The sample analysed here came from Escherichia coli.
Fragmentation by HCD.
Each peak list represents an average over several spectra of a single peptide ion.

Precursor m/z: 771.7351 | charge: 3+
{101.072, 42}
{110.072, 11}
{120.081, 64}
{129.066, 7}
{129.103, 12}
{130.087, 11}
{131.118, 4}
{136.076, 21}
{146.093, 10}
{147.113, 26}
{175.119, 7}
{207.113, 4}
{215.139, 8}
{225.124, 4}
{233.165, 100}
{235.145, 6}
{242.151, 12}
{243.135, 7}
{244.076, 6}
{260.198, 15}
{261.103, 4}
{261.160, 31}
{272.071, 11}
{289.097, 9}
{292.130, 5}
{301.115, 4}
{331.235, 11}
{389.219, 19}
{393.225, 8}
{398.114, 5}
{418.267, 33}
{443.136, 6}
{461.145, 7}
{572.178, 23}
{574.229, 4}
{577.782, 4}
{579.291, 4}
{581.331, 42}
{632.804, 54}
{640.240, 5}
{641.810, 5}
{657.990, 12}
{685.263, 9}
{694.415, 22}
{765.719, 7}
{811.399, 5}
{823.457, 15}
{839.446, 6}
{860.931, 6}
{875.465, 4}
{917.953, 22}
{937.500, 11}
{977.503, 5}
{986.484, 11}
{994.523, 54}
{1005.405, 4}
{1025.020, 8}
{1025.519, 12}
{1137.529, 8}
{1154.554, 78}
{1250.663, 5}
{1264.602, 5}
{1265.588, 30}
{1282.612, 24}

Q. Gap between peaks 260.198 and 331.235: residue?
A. Subtraction gives 71.037, which matches the residue mass of alanine (A) (71.037).

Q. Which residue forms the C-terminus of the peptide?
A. Lysine (K)

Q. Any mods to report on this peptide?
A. Yes, as follows: carboxymethylation on K5 and carbamidomethylation on C10.

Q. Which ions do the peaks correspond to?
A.
ion	m/z
y1	147.11
y2	260.20
y3	331.24
y4	418.27
y5	581.33
y6	694.42
y7	823.46
y8	937.50
y9	994.52
y10	1154.55
y10^2	577.78
y11	1282.61
y11^2	641.81
b2	215.14
y1-H2O	129.10
y1-NH3	130.09
y9-NH3	977.50
y10-NH3	1137.53
y11-H2O	1264.60
y11-NH3	1265.59
y11-H2O^2	632.80
int. EI-H2O	225.12
int. FL-CO	233.17
int. LQ	242.15
int. EI	243.14
int. QC(+57.02)-CO	261.10
int. FL	261.16
int. QC(+57.02)	289.10
int. GNE	301.12
int. FLQ	389.22
int. C(+57.02)GNE	461.15
immonium Q	101.07
immonium F	120.08
immonium Y	136.08

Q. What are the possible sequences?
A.
- LTVDK(+58.01)RFLQC(+57.02)GNEIYSAIK 0.99

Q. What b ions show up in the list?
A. b2.